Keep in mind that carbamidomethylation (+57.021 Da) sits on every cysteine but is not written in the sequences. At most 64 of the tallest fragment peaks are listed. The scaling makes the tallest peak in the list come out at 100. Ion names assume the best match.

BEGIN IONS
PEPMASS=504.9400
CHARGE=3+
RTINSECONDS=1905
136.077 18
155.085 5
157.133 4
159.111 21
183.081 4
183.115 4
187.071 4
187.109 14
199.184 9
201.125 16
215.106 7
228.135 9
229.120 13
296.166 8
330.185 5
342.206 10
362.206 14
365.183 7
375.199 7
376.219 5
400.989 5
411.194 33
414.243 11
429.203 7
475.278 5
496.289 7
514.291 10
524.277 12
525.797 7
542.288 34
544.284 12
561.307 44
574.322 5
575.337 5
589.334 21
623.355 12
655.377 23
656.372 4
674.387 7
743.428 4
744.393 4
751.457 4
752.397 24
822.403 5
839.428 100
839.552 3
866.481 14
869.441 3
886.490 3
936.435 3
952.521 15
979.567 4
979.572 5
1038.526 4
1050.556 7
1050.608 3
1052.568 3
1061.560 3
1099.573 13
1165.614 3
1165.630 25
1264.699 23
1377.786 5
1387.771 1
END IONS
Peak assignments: 136.077 immonium Y, 159.111 a2, 183.115 int(IS-H2O), 187.109 b2, 201.125 int(IS), 228.135 int(LN), 362.206 y3, 544.284 b5-NH3, 561.307 b5, 589.334 y5, 656.372 b6-H2O, 674.387 b6, 744.393 b7-NH3, 752.397 y6, 822.403 y7-NH3, 839.428 y7, 952.521 y8, 1038.526 b9, 1099.573 y9
Likeliest peptide: SVLNFISYNLSQK
Probability: 0.99
Modified residues: none | Cleavages seen: 8 of 12 | Order not shown by the fragments: S1-V2, L3-N4, S11-K13

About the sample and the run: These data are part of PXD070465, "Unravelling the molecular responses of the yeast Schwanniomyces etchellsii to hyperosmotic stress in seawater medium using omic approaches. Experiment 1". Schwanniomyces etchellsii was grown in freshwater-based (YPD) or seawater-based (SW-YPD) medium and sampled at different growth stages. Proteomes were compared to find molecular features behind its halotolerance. Recorded for this sample: organism: Schwanniomyces etchellsii; strain: CECT 11406; material: yeast cells. The peptides come from proteins digested with trypsin. Acquisition was done on TripleTOF 6600+.